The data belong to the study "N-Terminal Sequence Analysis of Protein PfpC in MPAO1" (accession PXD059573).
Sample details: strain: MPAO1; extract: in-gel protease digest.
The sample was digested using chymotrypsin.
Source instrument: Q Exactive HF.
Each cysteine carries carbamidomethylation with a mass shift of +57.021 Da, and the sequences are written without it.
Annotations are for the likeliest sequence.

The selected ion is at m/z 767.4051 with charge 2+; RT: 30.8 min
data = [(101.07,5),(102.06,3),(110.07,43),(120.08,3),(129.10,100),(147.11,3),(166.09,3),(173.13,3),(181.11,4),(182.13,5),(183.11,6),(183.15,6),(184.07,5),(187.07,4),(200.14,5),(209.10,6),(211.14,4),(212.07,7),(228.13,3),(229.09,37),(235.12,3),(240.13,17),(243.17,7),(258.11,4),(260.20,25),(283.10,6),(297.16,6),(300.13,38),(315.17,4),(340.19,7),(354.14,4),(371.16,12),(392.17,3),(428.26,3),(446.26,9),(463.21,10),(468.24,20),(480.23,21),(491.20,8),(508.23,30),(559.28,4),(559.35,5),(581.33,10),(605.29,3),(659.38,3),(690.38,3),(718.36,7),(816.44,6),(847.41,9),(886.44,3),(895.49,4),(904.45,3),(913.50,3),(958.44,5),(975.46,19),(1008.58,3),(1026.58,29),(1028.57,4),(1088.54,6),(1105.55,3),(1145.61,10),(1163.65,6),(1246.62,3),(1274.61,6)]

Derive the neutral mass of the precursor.
Multiplying (m/z − 1.00728) by 2 gives a neutral mass of 1532.796 Da.

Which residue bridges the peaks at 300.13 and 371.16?
Measured gap 71.03 versus residue mass 71.04: a match to alanine (A).

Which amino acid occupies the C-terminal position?
It is leucine or isoleucine (L/I).

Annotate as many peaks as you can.
260.20 y2 +KL, 446.26 y4 +GE, 559.35 y5 +I, 816.44 y7 +EQ, 1026.58 y9 +PI, 1163.65 y10 +H, 229.09 b2 +NN, 300.13 b3 +A, 371.16 b4 +A, 508.23 b5 +H, 718.36 b7 +PI, 847.41 b8 +E, 975.46 b9 +Q, 1088.54 b10 +I, 1274.61 b12 +GE, 243.17 y2-NH3, 1008.58 y9-H2O, 212.07 b2-NH3, 283.10 b3-NH3, 354.14 b4-NH3, 491.20 b5-NH3, 958.44 b9-NH3, 480.23 a5, 1246.62 a12, 181.11 int(AH-CO), 183.15 int(PI-CO), 187.07 int(GE), 209.10 int(AH), 211.14 int(PI), 235.12 int(HP), 258.11 int(EQ), 297.16 int(GEK-H2O), 315.17 int(GEK), 340.19 int(PIE), 468.24 int(PIEQ), 581.33 int(PIEQI), 101.07 immonium Q, 102.06 immonium E, 110.07 immonium H

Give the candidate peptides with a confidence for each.
NNAAHPIEQIGEKL - secure

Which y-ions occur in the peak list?
y2, y4, y5, y7, y9 and y10.